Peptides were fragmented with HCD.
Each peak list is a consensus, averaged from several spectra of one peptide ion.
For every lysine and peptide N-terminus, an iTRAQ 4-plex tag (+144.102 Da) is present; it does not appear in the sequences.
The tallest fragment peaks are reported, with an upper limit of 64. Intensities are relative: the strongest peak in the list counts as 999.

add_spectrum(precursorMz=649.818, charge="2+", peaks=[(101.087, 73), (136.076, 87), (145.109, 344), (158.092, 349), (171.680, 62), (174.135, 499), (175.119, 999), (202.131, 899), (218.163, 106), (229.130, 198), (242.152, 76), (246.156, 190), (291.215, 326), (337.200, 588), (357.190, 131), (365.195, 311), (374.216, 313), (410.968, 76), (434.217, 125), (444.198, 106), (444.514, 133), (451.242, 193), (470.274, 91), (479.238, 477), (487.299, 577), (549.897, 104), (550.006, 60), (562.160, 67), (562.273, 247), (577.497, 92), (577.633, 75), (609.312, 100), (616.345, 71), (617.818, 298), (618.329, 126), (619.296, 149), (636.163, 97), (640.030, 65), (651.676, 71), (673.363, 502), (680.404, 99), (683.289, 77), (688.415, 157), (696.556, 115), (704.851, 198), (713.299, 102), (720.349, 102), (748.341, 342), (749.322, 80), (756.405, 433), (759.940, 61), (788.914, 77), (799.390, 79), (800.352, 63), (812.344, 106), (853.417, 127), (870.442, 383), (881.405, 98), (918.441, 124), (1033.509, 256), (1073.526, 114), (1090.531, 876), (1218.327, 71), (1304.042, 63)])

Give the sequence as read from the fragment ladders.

Precursor: m/z 649.818; charge: 2+; neutral mass: 1297.621 Da.

With water plus a proton (19.018) as the starting point, the y ladder from the C-terminus reads:
y1 175.119: +156.101 = R
y2 246.156: +71.037 = A
y(n) 374.216: +128.060 = a mass that would fit Q, or A + G
y(n) 487.299: +113.083 = L/I
y(n) 616.345: +129.046 = E
y(n) 673.363: +57.018 = G
End of the y ladder to MH+: 625.27 = an open gap

The b-ion series, read from the N-terminus, with a start of 1.007 (one proton):
b1 202.131: +201.124 = G with the terminal +144.10
b2 365.195: +163.064 = Y
b3 479.238: +114.043 = N
b5 683.289: +204.051 = a mass that would fit C + T, or G + M(+15.99)
b6 812.344: +129.055 = E

Across the two ladders, b 479.238 to the complement of y 673.363: 147.03 = M(+15.99)

So far the sequence reads GYNM(ox)GEL<128.060>AR, with masses in place of the unread parts. L = Leu or Ile.

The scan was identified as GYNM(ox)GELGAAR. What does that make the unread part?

The gap of 128.060 is GA, calculated 128.059.
Its calculated mass is 1297.621 Da, and the precursor gives 1297.621.

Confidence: 99%
Peak identities: 136.076 (immonium Y), 145.109 (cleaved tag), 158.092 (y1-NH3), 174.135 (a1), 175.119 (y1), 202.131 (b1), 229.130 (y2-NH3), 242.152 (internal-LGA), 246.156 (y2), 337.200 (a2), 357.190 (y4-NH3), 365.195 (b2), 374.216 (y4), 451.242 (a3), 470.274 (y5-NH3), 479.238 (b3), 487.299 (y5), 562.273 (b4-CH4SO), 616.345 (y6), 617.818 (prec-CH4SO^2), 618.329 (prec-CH4SO^2 13C), 619.296 (b5-CH4SO), 673.363 (y7), 683.289 (b5), 748.341 (b6-CH4SO), 756.405 (y8-CH4SO), 812.344 (b6), 870.442 (y9-CH4SO), 918.441 (b8-CH4SO), 1033.509 (y10-CH4SO)